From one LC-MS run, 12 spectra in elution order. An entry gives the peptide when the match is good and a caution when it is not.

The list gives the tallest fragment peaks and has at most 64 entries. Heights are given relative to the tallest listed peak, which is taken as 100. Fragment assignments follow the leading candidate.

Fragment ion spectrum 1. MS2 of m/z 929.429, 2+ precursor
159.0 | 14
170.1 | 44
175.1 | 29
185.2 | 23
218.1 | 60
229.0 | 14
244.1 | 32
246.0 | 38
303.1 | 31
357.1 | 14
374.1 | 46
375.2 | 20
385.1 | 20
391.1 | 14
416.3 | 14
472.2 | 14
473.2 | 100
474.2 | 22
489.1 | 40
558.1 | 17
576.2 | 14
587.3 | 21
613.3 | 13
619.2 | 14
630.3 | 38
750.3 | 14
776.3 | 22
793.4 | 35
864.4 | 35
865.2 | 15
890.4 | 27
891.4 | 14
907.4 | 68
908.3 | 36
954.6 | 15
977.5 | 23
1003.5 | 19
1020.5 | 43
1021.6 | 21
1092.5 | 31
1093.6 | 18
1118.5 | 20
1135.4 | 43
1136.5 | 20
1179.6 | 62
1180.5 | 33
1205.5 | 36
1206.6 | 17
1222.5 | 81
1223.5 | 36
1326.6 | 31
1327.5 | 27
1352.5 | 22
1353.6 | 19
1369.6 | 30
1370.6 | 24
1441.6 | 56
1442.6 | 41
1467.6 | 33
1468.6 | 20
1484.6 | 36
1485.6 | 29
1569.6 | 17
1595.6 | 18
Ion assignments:
* 175.1 = y(1) +R
* 303.1 = y(2) +Q
* 416.3 = y(3) +I
* 473.2 = y(4) +G
* 630.3 = y(5) +R(cit)
* 793.4 = y(6) +Y
* 907.4 = y(7) +N
* 1020.5 = y(8) +I
* 1135.4 = y(9) +D
* 1222.5 = y(10) +S
* 1369.6 = y(11) +F
* 1484.6 = y(12) +D
* 246.0 = b(2) +NM
* 374.1 = b(3) +Q
* 489.1 = b(4) +D
* 613.3 = y(5)-NH3
* 776.3 = y(6)-NH3
* 890.4 = y(7)-NH3
* 1003.5 = y(8)-NH3
* 1118.5 = y(9)-NH3
* 1352.5 = y(11)-NH3
* 1595.6 = y(13)-NH3
* 229.0 = b(2)-NH3
* 357.1 = b(3)-NH3
* 472.2 = b(4)-NH3
* 619.2 = b(5)-NH3
* 218.1 = a(2)
* 474.2 = y(4) 13C
* 891.4 = y(7)-NH3 13C
* 908.3 = y(7) 13C
* 1021.6 = y(8) 13C
* 1136.5 = y(9) 13C
* 1223.5 = y(10) 13C
* 1353.6 = y(11)-NH3 13C
* 1370.6 = y(11) 13C
* 1485.6 = y(12) 13C
ID: NMQDFSDINYR(cit)GIQR
Assignment confidence: probable, 90%
Alternatives: none found
Elemental formula: C78H120N24O27S | Monoisotopic mass: 1856.8475 Da | Taxon: Homo sapiens

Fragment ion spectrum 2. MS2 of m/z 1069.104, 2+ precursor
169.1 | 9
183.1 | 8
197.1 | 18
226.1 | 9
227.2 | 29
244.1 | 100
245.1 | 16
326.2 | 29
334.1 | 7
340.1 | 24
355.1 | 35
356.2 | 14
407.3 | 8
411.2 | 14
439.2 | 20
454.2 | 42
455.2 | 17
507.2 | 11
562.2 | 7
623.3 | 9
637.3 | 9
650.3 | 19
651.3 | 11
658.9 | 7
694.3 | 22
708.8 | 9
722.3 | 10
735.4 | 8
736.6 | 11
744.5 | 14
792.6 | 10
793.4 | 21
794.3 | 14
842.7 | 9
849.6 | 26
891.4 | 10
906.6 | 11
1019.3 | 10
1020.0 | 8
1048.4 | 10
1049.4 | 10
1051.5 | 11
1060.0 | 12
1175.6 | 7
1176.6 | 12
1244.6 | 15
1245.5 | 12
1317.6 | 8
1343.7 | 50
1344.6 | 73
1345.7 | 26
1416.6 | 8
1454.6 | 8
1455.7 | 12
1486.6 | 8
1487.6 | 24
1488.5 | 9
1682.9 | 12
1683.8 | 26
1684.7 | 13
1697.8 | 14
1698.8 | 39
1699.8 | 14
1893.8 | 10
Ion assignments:
* 244.1 = y(2) +PK
* 454.2 = y(4) +PI
* 650.3 = y(6) +PV
* 1175.6 = y(11)
* 1343.7 = y(13) +PA
* 736.6 = y(14)++ +K
* 1697.8 = y(16) +PE
* 849.6 = y(16)++
* 1019.3 = y(19)++ +PEL
* 197.1 = b(2) +VP
* 326.2 = b(3) +E
* 439.2 = b(4) +L
* 793.4 = b(7) +PEK
* 658.9 = b(12)++
* 1486.6 = b(14) +VA
* 1682.9 = b(16) +PV
* 226.1 = y(2)-H2O
* 227.2 = y(2)-NH3
* 340.1 = y(3)-NH3
* 169.1 = a(2)
* 411.2 = a(4)
* 637.3 = a(6)
* 455.2 = y(4) 13C
* 651.3 = y(6) 13C
* 794.3 = b(7) 13C
ID: VPELPEKPAPEEVAPVPIPK isolated at M+1
Assignment confidence: secure, 99%
Alternatives: none found
Elemental formula: C100H162N22O29 | Monoisotopic mass: 2135.1878 Da | Taxon: Homo sapiens

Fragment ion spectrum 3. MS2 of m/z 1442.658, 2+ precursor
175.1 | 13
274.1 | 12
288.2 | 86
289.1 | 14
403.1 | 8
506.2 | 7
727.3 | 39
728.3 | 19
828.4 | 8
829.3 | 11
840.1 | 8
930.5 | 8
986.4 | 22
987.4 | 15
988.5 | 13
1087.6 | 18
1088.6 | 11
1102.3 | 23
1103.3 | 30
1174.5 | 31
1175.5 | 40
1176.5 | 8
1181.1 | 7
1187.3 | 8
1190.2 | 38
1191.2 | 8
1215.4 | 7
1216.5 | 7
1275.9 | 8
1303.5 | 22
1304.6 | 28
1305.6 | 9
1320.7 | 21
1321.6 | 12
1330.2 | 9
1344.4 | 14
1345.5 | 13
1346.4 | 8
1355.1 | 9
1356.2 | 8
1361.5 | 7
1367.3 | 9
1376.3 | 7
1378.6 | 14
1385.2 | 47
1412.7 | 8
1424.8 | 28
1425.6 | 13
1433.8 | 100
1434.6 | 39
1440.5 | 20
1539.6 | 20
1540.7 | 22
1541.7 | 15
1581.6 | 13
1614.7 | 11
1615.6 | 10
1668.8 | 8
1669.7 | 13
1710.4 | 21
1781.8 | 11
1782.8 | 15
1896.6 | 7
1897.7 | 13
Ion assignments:
* 175.1 = y(1) +R
* 288.2 = y(2) +I
* 403.1 = y(3) +D
* 727.3 = y(6) +PNI
* 828.4 = y(7) +T
* 986.4 = y(9) +GT
* 1087.6 = y(10) +T
* 1174.5 = y(11) +S
* 1303.5 = y(12) +E
* 1440.5 = y(13) +H
* 1539.6 = y(14) +V
* 1668.8 = y(15) +E
* 1781.8 = y(16) +L
* 1896.6 = y(17) +D
* 1320.7 = y(23)++
* 506.2 = b(4)
* 840.1 = b(7) +SC(cam)S
* 1102.3 = b(9) +FD
* 1215.4 = b(10) +L
* 1344.4 = b(11) +E
* 1897.7 = b(16)
* 1355.1 = b(24)++
* 1425.6 = b(12)-H2O
* 1175.5 = b(21)-H2O++
* 1187.3 = a(10)
* 728.3 = y(6) 13C
* 1088.6 = y(10) 13C
* 1345.5 = b(11) 13C
* 1540.7 = y(14) 13C
ID: DKFDSC(cam)SFDLEVHESTGTTPNIDIR isolated at M+1
Assignment confidence: secure, 98%
Alternatives: none found
Elemental formula: C122H187N33O46S | Monoisotopic mass: 2882.3029 Da | Taxon: Homo sapiens

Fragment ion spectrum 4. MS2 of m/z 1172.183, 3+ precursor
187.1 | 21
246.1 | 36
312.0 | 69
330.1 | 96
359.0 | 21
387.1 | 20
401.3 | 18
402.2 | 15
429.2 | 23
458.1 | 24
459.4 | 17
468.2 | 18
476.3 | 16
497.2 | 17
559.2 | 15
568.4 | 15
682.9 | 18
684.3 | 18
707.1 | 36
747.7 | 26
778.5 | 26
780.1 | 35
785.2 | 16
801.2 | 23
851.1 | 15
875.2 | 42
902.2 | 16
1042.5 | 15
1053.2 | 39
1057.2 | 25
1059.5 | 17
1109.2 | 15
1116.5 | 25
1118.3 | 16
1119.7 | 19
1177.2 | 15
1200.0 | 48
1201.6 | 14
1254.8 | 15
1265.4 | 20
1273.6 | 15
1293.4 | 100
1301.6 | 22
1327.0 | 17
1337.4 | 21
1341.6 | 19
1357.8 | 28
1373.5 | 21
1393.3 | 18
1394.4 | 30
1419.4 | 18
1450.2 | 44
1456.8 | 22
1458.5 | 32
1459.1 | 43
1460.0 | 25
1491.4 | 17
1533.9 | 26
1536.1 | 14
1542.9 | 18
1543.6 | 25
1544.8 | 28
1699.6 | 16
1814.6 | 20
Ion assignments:
* 246.1 = y(2) +VK
* 1042.5 = y(9)
* 1301.6 = y(12) +GSD
* 1053.2 = y(19)++
* 1118.3 = y(20)++ +M
* 1200.0 = y(21)++ +Y
* 1293.4 = y(23)++ +GE
* 1394.4 = y(25)++ +DS
* 1458.5 = y(26)++ +E
* 1543.6 = y(28)++ +GI
* 330.1 = b(3) +LTD
* 429.2 = b(4) +V
* 1116.5 = b(11)
* 1699.6 = b(15)
* 312.0 = b(3)-H2O
* 468.2 = b(5)-H2O
* 187.1 = a(2)
ID: LTDVGIEDSGEYMC(cam)EAQN(deam)EAGSDHC(cam)SSIVIVK
Assignment confidence: uncertain, 50%
Alternatives: LTDVGIEDSGEYMC(cam)EAQ(deam)NEAGSDHC(cam)SSIVIVK [outside chance, 30%]
These differ only in where the modification sits.

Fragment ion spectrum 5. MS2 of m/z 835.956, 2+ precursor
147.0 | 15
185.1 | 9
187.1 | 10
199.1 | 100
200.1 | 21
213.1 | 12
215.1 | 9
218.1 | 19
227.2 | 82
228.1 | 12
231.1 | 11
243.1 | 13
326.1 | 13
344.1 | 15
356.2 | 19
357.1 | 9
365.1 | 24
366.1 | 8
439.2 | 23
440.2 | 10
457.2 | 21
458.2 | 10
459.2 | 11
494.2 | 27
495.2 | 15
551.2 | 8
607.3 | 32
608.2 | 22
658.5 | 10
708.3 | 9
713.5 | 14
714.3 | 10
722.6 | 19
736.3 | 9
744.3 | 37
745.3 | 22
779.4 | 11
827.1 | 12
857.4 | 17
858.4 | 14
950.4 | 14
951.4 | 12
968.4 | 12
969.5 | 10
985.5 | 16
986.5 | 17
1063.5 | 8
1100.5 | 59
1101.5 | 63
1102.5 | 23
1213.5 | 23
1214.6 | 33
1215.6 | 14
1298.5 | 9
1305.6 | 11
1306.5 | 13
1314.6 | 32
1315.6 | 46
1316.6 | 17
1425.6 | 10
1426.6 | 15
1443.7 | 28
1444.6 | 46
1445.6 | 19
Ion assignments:
* 147.0 = y(1) +K
* 218.1 = y(2) +A
* 365.1 = y(3) +F
* 494.2 = y(4) +E
* 607.3 = y(5) +L
* 744.3 = y(6) +H
* 857.4 = y(7) +L
* 986.5 = y(8) +Q(deam)
* 1101.5 = y(9) +D
* 551.2 = y(9)++
* 1214.6 = y(10) +I
* 1315.6 = y(11) +T
* 658.5 = y(11)++
* 1444.6 = y(12) +E
* 779.4 = y(13)++ +L
* 227.2 = b(2) +LL
* 356.2 = b(3) +E
* 457.2 = b(4) +T
* 1306.5 = b(11)
* 968.4 = y(8)-H2O
* 1426.6 = y(12)-H2O
* 439.2 = b(4)-H2O
* 199.1 = a(2)
* 827.1 = prec-H2O++
* 366.1 = y(3) 13C
* 745.3 = y(6) 13C
* 1102.5 = y(9) 13C
* 1215.6 = y(10) 13C
* 1316.6 = y(11) 13C
* 1445.6 = y(12) 13C
ID: LLETIDQ(deam)LHLEFAK
Assignment confidence: favoured, 80%
Alternatives: none found

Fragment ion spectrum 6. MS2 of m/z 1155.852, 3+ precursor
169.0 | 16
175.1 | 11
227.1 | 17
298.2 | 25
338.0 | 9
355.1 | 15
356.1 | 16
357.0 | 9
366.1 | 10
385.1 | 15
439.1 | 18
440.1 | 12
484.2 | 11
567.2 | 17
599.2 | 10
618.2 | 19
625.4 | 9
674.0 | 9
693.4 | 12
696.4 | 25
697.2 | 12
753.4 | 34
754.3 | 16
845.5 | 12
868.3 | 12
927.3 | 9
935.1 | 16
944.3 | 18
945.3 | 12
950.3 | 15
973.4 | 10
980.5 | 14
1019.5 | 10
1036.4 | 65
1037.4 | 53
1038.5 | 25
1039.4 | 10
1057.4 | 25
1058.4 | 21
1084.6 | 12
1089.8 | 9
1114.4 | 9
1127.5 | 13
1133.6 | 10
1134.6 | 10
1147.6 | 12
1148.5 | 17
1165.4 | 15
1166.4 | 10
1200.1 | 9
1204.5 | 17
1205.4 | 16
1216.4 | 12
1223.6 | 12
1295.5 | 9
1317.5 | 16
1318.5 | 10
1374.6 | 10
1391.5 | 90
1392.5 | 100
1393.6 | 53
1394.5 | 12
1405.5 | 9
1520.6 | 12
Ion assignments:
* 175.1 = y(1) +R
* 338.0 = y(2) +Y
* 439.1 = y(3) +T
* 567.2 = y(4) +Q
* 753.4 = y(5) +W
* 868.3 = y(6) +D
* 1036.4 = y(8) +PA
* 1165.4 = y(9) +E
* 1391.5 = y(11) +PE
* 696.4 = y(11)++
* 1520.6 = y(12) +E
* 385.1 = b(4)
* 484.2 = b(5) +V
* 944.3 = b(9)
* 1057.4 = b(10) +L
* 1317.5 = b(12) +FL
* 973.4 = b(19)++
* 1204.5 = b(11) or y(21)++
* 754.3 = y(5) 13C
* 945.3 = b(9) 13C
* 1058.4 = b(10) 13C
* 1166.4 = y(9) 13C
* 1318.5 = b(12) 13C
ID: SPAEVSDEELFLSADEGPAEPEEPADWQTYR isolated at M+1
Assignment confidence: secure, 99%
Alternatives: none found
Elemental formula: C151H218N36O58 | Monoisotopic mass: 3463.5216 Da | Taxon: Homo sapiens

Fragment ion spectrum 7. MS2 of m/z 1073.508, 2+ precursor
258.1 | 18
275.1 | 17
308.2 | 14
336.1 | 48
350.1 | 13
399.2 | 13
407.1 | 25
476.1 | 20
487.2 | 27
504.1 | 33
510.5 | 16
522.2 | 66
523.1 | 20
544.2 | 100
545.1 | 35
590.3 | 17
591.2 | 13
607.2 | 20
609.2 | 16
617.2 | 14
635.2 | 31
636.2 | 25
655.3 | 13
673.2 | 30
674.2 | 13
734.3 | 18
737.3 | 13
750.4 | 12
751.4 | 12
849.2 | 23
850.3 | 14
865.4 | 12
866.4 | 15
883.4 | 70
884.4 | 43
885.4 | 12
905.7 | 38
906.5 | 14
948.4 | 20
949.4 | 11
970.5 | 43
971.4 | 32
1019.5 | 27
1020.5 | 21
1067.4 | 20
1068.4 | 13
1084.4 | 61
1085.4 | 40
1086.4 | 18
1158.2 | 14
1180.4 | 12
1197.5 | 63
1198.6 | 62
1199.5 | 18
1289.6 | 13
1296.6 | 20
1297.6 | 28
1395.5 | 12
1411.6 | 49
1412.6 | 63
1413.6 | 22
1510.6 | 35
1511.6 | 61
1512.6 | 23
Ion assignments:
* 275.1 = y(2) +QK
* 487.2 = y(4) +PD
* 544.2 = y(5) +G
* 673.2 = y(6) +E
* 883.4 = y(8) +PL
* 970.5 = y(9) +S
* 1085.4 = y(10) +N(deam)
* 1198.6 = y(11) +L
* 1297.6 = y(12) +V
* 1412.6 = y(13) +D
* 1511.6 = y(14) +V
* 336.1 = b(3) +DGY
* 407.1 = b(4) +A
* 522.2 = b(5) +D
* 635.2 = b(6) +I
* 734.3 = b(7) +V
* 849.2 = b(8) +D
* 948.4 = b(9) +V
* 258.1 = y(2)-NH3
* 655.3 = y(6)-H2O
* 865.4 = y(8)-H2O
* 866.4 = y(8)-NH3
* 504.1 = b(5)-H2O
* 617.2 = b(6)-H2O
* 308.2 = a(3)
* 607.2 = a(6)
* 523.1 = b(5) 13C
* 545.1 = y(5) 13C
* 674.2 = y(6) 13C
* 850.3 = b(8) 13C
* 884.4 = y(8) 13C
* 949.4 = b(9) 13C
* 971.4 = y(9) 13C
* 1086.4 = y(10) 13C
* 1199.5 = y(11) 13C
* 1413.6 = y(13) 13C
* 1512.6 = y(14) 13C
ID: DGYADIVDVLN(deam)SPLEGPDQK
Assignment confidence: probable, 90%
Alternatives: none found
Elemental formula: C93H144N22O36 | Monoisotopic mass: 2145.0114 Da

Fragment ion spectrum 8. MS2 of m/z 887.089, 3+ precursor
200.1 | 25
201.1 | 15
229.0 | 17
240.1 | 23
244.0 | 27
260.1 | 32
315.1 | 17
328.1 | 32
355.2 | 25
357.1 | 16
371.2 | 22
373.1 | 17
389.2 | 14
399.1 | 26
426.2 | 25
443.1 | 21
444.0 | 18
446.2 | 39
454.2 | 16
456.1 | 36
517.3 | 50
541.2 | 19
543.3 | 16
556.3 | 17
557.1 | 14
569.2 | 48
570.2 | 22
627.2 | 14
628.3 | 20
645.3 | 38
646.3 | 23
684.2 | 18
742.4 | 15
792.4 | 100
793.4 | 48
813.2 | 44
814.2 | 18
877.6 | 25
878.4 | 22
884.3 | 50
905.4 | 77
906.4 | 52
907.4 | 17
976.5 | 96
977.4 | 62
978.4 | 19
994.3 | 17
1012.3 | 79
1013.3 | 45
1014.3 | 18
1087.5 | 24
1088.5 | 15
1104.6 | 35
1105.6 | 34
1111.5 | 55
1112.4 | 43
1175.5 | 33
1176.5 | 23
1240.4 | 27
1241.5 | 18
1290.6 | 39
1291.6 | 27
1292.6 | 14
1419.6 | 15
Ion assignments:
* 260.1 = y(2) +LK
* 389.2 = y(3) +E
* 446.2 = y(4) +G
* 517.3 = y(5) +A
* 645.3 = y(6) +Q
* 792.4 = y(7) +F
* 905.4 = y(8) +L
* 976.5 = y(9) +A
* 1104.6 = y(10) +Q
* 1175.5 = y(11) +A
* 1290.6 = y(12) +D
* 328.1 = b(3) +DPD
* 399.1 = b(4) +A
* 200.1 = b(4)++
* 456.1 = b(5) +G
* 569.2 = b(6) +I
* 684.2 = b(7) +D
* 813.2 = b(8) +E
* 884.3 = b(9) +A
* 1012.3 = b(10) +Q
* 1111.5 = b(11) +V
* 556.3 = b(11)++
* 1240.4 = b(12) +E
* 742.4 = b(14)++ +QD
* 877.6 = b(17)++ +AQA
* 627.2 = y(6)-H2O
* 628.3 = y(6)-NH3
* 1087.5 = y(10)-NH3
* 994.3 = b(10)-H2O
* 541.2 = a(6)
* 371.2 = y(3)-H2O or a(4)
* 570.2 = b(6) 13C
* 793.4 = y(7) 13C
* 814.2 = b(8) 13C
* 906.4 = y(8) 13C
* 977.4 = y(9) 13C
* 1013.3 = b(10) 13C
* 1088.5 = y(10)-NH3 13C
* 1112.4 = b(11) 13C
* 1176.5 = y(11) 13C
* 1241.5 = b(12) 13C
* 1291.6 = y(12) 13C
ID: DPDAGIDEAQVEQDAQALFQAGELK isolated at M+1
Assignment confidence: probable, 85%
Alternatives: none found
Elemental formula: C113H176N30O44 | Monoisotopic mass: 2657.2457 Da | Taxon: Homo sapiens

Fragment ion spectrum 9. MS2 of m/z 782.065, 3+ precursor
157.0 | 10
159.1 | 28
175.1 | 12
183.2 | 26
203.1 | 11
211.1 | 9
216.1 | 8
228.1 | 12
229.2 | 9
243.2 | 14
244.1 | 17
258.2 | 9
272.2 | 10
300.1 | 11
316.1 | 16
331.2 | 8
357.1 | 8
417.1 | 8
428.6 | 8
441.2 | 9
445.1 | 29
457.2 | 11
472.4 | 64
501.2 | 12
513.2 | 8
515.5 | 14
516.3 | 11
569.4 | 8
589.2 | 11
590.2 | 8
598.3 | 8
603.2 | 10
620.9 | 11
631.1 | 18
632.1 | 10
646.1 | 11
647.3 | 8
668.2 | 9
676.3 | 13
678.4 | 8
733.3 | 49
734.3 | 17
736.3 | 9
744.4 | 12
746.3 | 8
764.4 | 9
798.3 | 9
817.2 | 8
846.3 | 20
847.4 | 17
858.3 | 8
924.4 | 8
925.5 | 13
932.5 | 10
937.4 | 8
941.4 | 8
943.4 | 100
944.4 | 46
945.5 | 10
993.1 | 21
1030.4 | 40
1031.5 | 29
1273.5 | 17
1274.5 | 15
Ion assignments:
* 589.2 = y(5)
* 676.3 = y(6) +S
* 733.3 = y(7) +G
* 846.3 = y(8) +L
* 943.4 = y(9) +P
* 472.4 = y(9)++
* 1030.4 = y(10) +S
* 1273.5 = y(12) +GW
* 203.1 = b(2) +SD
* 316.1 = b(3) +L
* 445.1 = b(4) +E
* 631.1 = b(5) +W
* 744.4 = b(6) +L
* 175.1 = a(2)
* 417.1 = a(4)
* 603.2 = a(5)
* 925.5 = y(9)-H2O or b(17)-H2O++
* 159.1 = imm(W)
* 734.3 = y(7) 13C
* 944.4 = y(9) 13C
* 1031.5 = y(10) 13C
* 1274.5 = y(12) 13C
ID: SDLEWLRGIGWSPLGSLEAEK isolated at M+1
Assignment confidence: probable, 90%
Alternatives: none found
Elemental formula: C106H163N27O33 | Monoisotopic mass: 2342.1907 Da | Taxon: Homo sapiens

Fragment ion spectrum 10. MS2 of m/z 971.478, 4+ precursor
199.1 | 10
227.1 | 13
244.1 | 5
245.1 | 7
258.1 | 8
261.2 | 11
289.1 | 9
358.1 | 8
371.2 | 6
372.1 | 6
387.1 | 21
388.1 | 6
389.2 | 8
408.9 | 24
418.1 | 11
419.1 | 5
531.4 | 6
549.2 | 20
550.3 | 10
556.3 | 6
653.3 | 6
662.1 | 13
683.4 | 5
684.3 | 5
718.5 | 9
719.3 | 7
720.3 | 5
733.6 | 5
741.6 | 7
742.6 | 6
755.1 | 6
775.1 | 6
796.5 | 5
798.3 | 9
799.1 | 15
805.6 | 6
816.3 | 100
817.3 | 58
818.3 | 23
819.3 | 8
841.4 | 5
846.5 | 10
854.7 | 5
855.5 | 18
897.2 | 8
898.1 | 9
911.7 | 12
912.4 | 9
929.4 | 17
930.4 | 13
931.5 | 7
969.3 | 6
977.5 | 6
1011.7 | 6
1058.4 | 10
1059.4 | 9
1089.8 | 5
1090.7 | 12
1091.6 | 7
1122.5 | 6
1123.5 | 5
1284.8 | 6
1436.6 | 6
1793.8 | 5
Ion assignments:
* 261.2 = y(3) +GGK
* 389.2 = y(4) +Q
* 549.2 = y(5) +C(cam)
* 662.1 = y(6) +L
* 816.3 = y(8) +PG
* 408.9 = y(8)++
* 929.4 = y(9) +L
* 1058.4 = y(10) +E
* 227.1 = b(2) +IL
* 387.1 = b(3) +C(cam)
* 911.7 = b(17)++
* 244.1 = y(3)-NH3
* 371.2 = y(4)-H2O
* 798.3 = y(8)-H2O
* 912.4 = y(9)-NH3
* 199.1 = a(2)
* 388.1 = b(3) 13C
* 817.3 = y(8) 13C
* 930.4 = y(9) 13C
* 1059.4 = y(10) 13C
ID: ILC(cam)PGGEGFRPNPITVILEDIDEC(cam)QELPGLC(cam)QGGK isolated at M+1
Assignment confidence: favoured, 65%
Alternatives: ILC(cam)PGGEGFRPN(deam)PITVILEDIDEC(cam)QELPGLC(cam)QGGK [outside chance, 15%]
The extra dalton could be deamidation or an isotope peak.

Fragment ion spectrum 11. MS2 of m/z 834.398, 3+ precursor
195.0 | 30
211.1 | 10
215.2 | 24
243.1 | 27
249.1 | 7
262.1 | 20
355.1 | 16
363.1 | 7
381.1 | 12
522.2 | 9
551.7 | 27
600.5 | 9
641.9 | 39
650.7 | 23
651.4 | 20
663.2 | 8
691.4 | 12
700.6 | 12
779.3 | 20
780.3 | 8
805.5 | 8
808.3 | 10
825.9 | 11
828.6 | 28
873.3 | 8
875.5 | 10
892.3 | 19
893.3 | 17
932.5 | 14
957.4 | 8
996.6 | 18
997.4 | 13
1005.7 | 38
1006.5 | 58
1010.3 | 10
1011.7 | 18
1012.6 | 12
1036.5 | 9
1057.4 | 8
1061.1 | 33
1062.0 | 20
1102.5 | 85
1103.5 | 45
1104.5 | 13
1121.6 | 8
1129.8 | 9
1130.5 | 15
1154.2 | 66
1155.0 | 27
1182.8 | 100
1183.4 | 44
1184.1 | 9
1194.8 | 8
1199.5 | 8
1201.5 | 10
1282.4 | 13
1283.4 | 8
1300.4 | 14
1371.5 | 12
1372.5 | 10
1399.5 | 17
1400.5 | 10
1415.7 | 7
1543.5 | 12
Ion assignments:
* 262.1 = y(2) +SR
* 522.2 = y(4) +ME
* 779.3 = y(6) +QE
* 892.3 = y(7) +I
* 1102.5 = y(9) +PL
* 551.7 = y(9)++
* 1201.5 = y(10) +V
* 996.6 = y(16)++
* 1061.1 = y(17)++ +E
* 1154.2 = y(18)++ +W
* 1182.8 = y(19)++ +G
* 195.0 = b(2) +HG
* 381.1 = b(3) +W
* 873.3 = b(7)
* 1036.5 = b(8) +Y
* 1199.5 = b(9) +Y
* 600.5 = b(9)++
* 1300.4 = b(10) +T
* 650.7 = b(10)++
* 1399.5 = b(11) +V
* 700.6 = b(11)++
* 805.5 = b(13)++ +PL
* 363.1 = b(3)-H2O
* 641.9 = b(10)-H2O++
* 691.4 = b(11)-H2O++
* 828.6 = prec-H2O+++
* 780.3 = y(6) 13C
* 1103.5 = y(9) 13C
* 1400.5 = b(11) 13C
ID: HGWEELVYYTVPLIQEMESR with a sodium ion in place of a proton (+21.982 Da); the site is not settled
Assignment confidence: probable, 90%
Alternatives: none found
Taxon: Homo sapiens

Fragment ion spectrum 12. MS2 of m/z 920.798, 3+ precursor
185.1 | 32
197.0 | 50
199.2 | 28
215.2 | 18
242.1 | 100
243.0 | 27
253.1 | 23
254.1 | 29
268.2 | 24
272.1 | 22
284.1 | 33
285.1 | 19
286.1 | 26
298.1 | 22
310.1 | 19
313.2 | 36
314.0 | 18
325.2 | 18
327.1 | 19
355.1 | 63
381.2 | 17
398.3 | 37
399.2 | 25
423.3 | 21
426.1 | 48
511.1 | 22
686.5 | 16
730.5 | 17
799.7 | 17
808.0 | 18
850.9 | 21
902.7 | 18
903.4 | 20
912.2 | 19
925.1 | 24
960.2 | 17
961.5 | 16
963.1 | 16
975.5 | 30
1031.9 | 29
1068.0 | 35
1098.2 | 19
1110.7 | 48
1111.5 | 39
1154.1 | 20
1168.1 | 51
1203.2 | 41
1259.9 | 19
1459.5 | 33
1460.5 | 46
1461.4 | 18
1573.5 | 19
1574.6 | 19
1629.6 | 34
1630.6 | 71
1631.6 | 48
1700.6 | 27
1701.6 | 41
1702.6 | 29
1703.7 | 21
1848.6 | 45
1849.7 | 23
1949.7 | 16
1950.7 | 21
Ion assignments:
* 925.1 = y(16)++
* 1068.0 = y(19)++ +ALT
* 1111.5 = y(20)++ +S
* 1168.1 = y(21)++ +L
* 1259.9 = y(23)++ +LA
* 242.1 = b(3) +AGL
* 355.1 = b(4) +L
* 426.1 = b(5) +A
* 327.1 = a(4)
ID: AGLLALSALTFAGLCYFNYHDVGICK
Assignment confidence: probable, 90%
Alternatives: none found
Elemental formula: C128H194N30O34S2 | Monoisotopic mass: 2759.3815 Da | Taxon: Homo sapiens

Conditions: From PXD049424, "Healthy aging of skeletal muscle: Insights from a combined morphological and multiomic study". The sample was sourced from Homo sapiens. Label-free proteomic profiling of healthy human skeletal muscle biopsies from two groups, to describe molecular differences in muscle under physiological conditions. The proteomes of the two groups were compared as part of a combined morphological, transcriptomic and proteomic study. Experimental condition: material: skeletal muscle biopsy; clinical group: healthy (no neuromuscular disorder); extract: whole tissue protein lysate, tryptic digest. Proteolysis: trypsin. Run on Orbitrap Fusion Lumos, fragmented with HCD. Fragments were measured at unit resolution, so match them within 0.5 m/z.